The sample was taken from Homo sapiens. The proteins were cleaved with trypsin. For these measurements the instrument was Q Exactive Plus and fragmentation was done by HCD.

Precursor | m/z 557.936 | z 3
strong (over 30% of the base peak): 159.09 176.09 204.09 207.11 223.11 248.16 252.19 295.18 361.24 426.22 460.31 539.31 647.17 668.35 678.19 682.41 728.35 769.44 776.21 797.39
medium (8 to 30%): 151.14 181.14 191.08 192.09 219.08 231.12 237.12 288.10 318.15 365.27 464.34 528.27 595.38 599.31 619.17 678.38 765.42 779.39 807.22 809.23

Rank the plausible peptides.
TPLSEAEFEEIMNR[+6.0201] 99%

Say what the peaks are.
181.14 y1, 295.18 y2, 426.22 y3, 528.27 b5, 539.31 y4, 599.31 b6, 668.35 y5, 728.35 b7, 779.39 y6-H2O, 797.39 y6

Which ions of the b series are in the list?
b5, b6 and b7.

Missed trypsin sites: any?
Missed sites: 0.